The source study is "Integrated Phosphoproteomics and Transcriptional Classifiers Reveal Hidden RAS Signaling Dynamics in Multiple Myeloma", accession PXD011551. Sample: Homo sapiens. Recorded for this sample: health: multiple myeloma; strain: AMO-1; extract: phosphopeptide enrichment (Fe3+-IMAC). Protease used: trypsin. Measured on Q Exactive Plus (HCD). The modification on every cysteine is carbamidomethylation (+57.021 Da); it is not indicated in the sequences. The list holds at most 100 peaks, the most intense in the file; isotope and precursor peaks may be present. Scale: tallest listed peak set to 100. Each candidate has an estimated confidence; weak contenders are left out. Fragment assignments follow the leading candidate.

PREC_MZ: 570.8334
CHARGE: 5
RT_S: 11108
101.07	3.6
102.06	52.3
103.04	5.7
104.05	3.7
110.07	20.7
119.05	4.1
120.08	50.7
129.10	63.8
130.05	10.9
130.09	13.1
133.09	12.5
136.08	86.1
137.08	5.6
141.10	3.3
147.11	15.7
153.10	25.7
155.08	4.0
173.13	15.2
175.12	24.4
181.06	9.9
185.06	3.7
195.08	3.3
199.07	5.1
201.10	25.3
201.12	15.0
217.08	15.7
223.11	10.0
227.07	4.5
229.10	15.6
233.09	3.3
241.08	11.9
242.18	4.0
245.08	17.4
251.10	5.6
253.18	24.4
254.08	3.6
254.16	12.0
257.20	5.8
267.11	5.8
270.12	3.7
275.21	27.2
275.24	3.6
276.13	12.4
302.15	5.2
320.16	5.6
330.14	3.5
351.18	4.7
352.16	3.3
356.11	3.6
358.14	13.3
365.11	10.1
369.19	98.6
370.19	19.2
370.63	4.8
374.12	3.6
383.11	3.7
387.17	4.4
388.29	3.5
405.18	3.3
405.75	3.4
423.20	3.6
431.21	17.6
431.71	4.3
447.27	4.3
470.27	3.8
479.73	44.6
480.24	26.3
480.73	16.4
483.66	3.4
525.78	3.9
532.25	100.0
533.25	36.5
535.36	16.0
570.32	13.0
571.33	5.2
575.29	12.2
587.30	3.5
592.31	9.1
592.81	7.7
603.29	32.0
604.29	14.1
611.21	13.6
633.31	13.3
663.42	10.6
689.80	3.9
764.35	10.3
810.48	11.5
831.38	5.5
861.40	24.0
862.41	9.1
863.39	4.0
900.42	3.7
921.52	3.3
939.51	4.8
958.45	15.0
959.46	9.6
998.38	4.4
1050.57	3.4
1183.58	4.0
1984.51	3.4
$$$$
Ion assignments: y1+ +K at 147.11 | y2+ +K at 275.21 | y3+ +I at 388.29 | y4+ +F at 535.36 | y5+ +Q at 663.42 | y6+ +F at 810.48 | y6++ at 405.75 | y7+ +E at 939.51 | y7++ at 470.27 | y9++ +DE at 592.31 | b2+ +RP at 254.16 | b3+ +D at 369.19 | b4+ +Y at 532.25 | b5+ +A at 603.29 | b5++ at 302.15 | b7+ +PM at 831.38 | y1-H2O+ at 129.10 | y1-NH3+ at 130.09 | y2-H2O+ at 257.20 | y7-H2O+ at 921.52 | y8-H2O+ at 1050.57 | y8-H2O++ at 525.78 | b3-H2O+ at 351.18 | b3-NH3+ at 352.16 | a5+ at 575.29 | int PM-CO at 201.10 | int DE-CO at 217.08 | int DE-H2O at 227.07 | int PM at 229.10 | int IK at 242.18 | int DE at 245.08 | int FQ at 276.13 | int DEE-H2O at 356.11 | int PME at 358.14 | int DEE at 374.12 | int EFQ-H2O at 387.17 | int EFQ at 405.18 | int FQF at 423.20 | Imm-Q at 101.07 | Imm-E at 102.06 | Imm-M at 104.05 | Imm-F at 120.08 | Imm-Y at 136.08 | Imm-Y iso1 at 137.08 | b3+ iso1 at 370.19 | b4+ iso1 at 533.25 | y9++ iso1 at 592.81 | b5+ iso1 at 604.29
First choice: RPDYAPMES[Phospho]S[Phospho]DEEDEEFQFIKK
ID confidence: 0.99
Formula: C117H174N28O49P2S | Precursor mass error: +4.4 ppm | Intensity explained: 63% | Cleavages seen: 13 of 21 | Source protein: Microfibrillar-associated protein 1 (MFAP1, P55081) | Residues: 44-65 | Taxon: Homo sapiens | Precursor neutral mass: 2849.131 Da